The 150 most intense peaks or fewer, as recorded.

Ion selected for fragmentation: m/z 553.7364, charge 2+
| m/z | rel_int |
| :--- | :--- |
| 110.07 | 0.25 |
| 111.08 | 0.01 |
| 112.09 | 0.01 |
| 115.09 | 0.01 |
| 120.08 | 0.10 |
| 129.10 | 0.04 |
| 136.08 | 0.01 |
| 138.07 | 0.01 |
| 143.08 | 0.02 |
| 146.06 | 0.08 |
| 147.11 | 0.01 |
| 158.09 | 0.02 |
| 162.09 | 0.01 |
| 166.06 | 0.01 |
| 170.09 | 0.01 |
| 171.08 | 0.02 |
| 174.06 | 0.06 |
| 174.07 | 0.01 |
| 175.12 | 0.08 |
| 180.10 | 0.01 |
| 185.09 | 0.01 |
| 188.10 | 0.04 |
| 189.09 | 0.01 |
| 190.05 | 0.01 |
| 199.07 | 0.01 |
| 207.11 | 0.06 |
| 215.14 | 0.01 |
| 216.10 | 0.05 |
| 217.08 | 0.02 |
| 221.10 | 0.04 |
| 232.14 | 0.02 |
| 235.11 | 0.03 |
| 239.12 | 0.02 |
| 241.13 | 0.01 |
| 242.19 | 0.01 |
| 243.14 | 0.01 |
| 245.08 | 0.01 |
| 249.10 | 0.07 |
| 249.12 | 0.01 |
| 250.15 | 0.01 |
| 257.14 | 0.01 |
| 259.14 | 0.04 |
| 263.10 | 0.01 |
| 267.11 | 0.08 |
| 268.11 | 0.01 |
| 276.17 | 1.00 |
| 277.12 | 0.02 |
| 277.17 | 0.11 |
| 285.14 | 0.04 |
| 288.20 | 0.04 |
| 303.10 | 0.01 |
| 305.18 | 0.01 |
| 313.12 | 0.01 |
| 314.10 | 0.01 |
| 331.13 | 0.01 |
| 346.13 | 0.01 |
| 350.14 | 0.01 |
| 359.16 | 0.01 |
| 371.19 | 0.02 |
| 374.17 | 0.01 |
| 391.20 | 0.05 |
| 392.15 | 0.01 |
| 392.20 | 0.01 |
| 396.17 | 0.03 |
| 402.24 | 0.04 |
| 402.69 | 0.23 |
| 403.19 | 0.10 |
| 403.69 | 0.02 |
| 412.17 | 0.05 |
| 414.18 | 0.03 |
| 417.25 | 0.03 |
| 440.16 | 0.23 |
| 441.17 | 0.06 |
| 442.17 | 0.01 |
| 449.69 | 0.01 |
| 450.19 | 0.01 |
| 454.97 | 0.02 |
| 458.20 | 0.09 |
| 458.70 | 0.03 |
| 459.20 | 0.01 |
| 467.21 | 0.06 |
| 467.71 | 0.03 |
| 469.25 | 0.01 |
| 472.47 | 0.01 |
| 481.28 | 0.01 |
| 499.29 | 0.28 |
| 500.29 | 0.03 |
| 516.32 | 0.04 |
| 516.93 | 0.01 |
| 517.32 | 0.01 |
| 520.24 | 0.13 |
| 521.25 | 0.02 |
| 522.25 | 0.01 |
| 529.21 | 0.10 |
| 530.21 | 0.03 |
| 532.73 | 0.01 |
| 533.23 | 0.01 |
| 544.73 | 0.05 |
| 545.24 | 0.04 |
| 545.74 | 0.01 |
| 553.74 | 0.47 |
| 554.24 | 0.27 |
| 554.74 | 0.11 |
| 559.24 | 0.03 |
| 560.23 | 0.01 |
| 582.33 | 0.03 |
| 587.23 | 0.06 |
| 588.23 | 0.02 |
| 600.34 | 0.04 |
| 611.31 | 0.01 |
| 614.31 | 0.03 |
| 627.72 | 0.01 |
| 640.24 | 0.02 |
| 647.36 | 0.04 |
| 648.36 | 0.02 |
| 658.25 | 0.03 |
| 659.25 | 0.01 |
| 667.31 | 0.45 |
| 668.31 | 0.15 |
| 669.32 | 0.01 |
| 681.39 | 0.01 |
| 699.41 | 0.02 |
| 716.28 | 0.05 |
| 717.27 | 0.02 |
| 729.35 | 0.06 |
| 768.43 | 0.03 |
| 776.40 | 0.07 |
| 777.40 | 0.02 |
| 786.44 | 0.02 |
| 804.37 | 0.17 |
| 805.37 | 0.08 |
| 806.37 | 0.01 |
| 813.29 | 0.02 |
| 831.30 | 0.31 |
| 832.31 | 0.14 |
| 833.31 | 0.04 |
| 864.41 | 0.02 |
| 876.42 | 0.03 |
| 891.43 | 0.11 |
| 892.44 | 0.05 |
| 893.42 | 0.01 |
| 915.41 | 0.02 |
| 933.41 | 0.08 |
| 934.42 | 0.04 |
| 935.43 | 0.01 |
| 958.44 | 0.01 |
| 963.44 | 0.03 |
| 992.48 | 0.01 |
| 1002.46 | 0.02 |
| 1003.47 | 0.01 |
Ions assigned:
175.12: y1 +R
276.17: y2 +T
391.20: y3 +D
520.24: y4 +E
667.31: y5 +F
804.37: y6 +H
402.69: y6 2+
933.41: y7 +E
467.21: y7 2+
174.06: b1 +(+42.01)-M
303.10: b2 +E
440.16: b3 +H
587.23: b4 +F
716.28: b5 +E
831.30: b6 +D
158.09: y1-NH3
259.14: y2-NH3
374.17: y3-NH3
458.20: y7-H2O 2+
813.29: b6-H2O
146.06: a1
412.17: a3
559.24: a4
544.73: parent-H2O 2+
553.74: parent 2+
189.09: internal-DT-CO
199.07: internal-DT-H2O
217.08: internal-DT
239.12: internal-EH-CO
245.08: internal-ED
249.10: internal-EH-H2O
249.12: internal-FE-CO
257.14: internal-HF-CO
267.11: internal-EH
277.12: internal-FE
285.14: internal-HF
346.13: internal-EDT
392.15: internal-FED
396.17: internal-EHF-H2O
414.18: internal-EHF
529.21: internal-HFED
110.07: Imm-H
112.09: Imm-R-NH3
120.08: Imm-F
111.08: Imm-H M+1
268.11: internal-EH M+1
277.17: y2 M+1
392.20: y3 M+1
403.19: y6 2+ M+1
403.69: y6 2+ M+2
441.17: b3 M+1
442.17: b3 M+2
458.70: y7-H2O 2+ M+1
459.20: y7-H2O 2+ M+2
467.71: y7 2+ M+1
521.25: y4 M+1
522.25: y4 M+2
530.21: internal-HFED M+1
554.24: parent 2+ M+1
554.74: parent 2+ M+2
588.23: b4 M+1
668.31: y5 M+1
669.32: y5 M+2
805.37: y6 M+1
806.37: y6 M+2
832.31: b6 M+1
833.31: b6 M+2
Putative IDs:
* (+42.01)-MEHFEDTR 0.99
Modified residues: acetylation on the N-terminus; Precursor error: +7.6 ppm; Backbone bonds with an ion: 7 of 7; Order not fixed by the main ion series: none

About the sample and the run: Organism(s): Homo sapiens. The data were collected using HCD fragmentation.